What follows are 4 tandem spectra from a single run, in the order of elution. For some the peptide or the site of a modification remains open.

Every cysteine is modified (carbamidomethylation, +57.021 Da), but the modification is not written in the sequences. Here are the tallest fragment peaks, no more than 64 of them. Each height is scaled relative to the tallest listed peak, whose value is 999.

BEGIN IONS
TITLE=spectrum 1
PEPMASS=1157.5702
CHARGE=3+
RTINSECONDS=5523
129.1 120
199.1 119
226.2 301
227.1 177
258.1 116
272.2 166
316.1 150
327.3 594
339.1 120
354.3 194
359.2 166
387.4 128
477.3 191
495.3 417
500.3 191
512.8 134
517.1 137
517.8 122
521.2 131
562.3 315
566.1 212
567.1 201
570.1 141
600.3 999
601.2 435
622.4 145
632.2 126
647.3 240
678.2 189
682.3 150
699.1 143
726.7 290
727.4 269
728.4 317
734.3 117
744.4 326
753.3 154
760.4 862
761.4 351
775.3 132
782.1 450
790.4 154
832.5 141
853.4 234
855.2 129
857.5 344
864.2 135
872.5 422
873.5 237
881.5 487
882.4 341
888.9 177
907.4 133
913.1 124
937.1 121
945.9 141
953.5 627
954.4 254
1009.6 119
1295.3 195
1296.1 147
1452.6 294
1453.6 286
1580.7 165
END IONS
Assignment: EDAAPTKPAPPAPPPPQNLQPESDAPQQPGSSPR as its M+1 isotope, highly likely
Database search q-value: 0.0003
Identified fragments: {"y2": 272.2, "y3": 359.2, "y6": 600.3, "y7": 728.4, "y9": 953.5, "y9++": 477.3, "y10++": 512.8, "y13++": 678.2, "y14": 1452.6, "y15": 1580.7, "y25++": 1295.3, "b3": 316.1, "b9": 881.5, "b13++": 622.4, "b18++": 888.9, "b19++": 945.9, "b20++": 1009.6, "a9": 853.4, "y6 isotope": 601.2, "b9 isotope": 882.4, "y9 isotope": 954.4, "y14 isotope": 1453.6}

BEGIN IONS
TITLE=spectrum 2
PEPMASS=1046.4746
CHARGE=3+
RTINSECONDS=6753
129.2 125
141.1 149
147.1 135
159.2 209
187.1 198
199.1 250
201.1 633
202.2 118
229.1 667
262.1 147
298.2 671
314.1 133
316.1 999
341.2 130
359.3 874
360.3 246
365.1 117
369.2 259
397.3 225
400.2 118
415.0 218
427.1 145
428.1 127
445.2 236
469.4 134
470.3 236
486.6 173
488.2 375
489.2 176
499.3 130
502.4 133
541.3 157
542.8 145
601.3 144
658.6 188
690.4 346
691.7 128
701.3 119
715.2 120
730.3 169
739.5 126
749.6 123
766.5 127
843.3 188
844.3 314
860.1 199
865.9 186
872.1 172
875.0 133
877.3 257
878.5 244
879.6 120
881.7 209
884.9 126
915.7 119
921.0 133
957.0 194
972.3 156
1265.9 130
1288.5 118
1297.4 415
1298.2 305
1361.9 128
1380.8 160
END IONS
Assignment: VESVEPSENEASKELEPEM[+15.9949]EFEIEPDK as its M+1 isotope, highly likely
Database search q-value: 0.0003
Identified fragments: {"y1": 147.1, "y2": 262.1, "y3": 359.3, "y4": 488.2, "y5": 601.3, "y6": 730.3, "y7": 877.3, "y11++": 690.4, "y22++": 1297.4, "y23++": 1361.9, "b2": 229.1, "b3": 316.1, "y3-H2O": 341.2, "b3-H2O": 298.2, "b14-H2O++": 749.6, "b24-H2O++": 1380.8, "a2": 201.1, "y3 isotope": 360.3}

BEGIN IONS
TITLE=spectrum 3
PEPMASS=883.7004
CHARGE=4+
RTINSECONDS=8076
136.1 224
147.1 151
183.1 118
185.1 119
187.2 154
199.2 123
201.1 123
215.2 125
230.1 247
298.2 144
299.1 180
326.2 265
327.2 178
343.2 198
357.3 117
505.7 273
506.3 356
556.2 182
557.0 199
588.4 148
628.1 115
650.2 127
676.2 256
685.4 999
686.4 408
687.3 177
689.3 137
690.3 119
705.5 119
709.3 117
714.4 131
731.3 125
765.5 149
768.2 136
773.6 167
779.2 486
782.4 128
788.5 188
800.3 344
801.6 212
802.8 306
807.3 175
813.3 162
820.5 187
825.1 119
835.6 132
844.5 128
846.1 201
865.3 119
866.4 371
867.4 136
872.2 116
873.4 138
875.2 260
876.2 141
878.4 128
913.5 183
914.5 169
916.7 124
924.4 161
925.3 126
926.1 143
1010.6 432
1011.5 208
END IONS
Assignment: TQETM[+15.9949]LQQRPSVFQGTN[+0.9840]GTSVITPLDPTAQLR, about even; or TQETM[+15.9949]LQ[+0.9840]QRPSVFQGTNGTSVITPLDPTAQLR, less likely; or TQETM[+15.9949]LQQ[+0.9840]RPSVFQGTNGTSVITPLDPTAQLR, less likely; or TQETM[+15.9949]LQQRPSVFQ[+0.9840]GTNGTSVITPLDPTAQLR, less likely
The site of the modification is ambiguous.
Identified fragments (first sequence): {"y5": 588.4, "y6": 685.4, "y6++": 343.2, "y7": 800.3, "y8": 913.5, "y9": 1010.6, "b2": 230.1, "b14++": 846.1, "y6 isotope": 686.4, "y9 isotope": 1011.5}

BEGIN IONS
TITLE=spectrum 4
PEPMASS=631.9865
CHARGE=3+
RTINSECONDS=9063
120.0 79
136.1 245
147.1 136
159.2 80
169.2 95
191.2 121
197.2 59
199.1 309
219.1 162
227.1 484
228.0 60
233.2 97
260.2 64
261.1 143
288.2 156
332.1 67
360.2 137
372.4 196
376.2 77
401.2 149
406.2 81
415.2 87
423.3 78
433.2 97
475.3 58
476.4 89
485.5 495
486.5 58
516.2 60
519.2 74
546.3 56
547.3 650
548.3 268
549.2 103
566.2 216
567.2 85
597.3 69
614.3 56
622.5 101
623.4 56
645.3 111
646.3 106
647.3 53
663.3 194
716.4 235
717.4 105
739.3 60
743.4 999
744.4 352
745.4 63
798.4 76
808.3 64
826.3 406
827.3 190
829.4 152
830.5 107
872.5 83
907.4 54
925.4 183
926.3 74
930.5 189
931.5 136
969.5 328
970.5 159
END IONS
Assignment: WTYDPYVPEPVPW[+3.9949]LK, highly likely
Precursor error: +1.5 ppm
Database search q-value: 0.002
Identified fragments: {"y1": 147.1, "y2": 260.2, "y4": 547.3, "y5": 646.3, "y6": 743.4, "y6++": 372.4, "y7": 872.5, "y8": 969.5, "y8++": 485.5, "b2": 288.2, "b4": 566.2, "b5": 663.3, "b6": 826.3, "b7": 925.4, "y8-H2O++": 476.4, "b5-H2O": 645.3, "b6-H2O": 808.3, "b7-H2O": 907.4, "a3": 423.3, "a6": 798.4, "y3-NH3 or b3-H2O": 433.2, "Y immonium": 136.1, "W immonium": 159.2, "y4 isotope": 548.3, "b4 isotope": 567.2, "y5 isotope": 647.3, "y6 isotope": 744.4, "b6 isotope": 827.3, "b7 isotope": 926.3, "y8 isotope": 970.5}

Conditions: The proteins were cleaved with trypsin. The technique used to fragment the peptides was HCD. Low-resolution MS/MS; allow 0.5 m/z on fragment masses.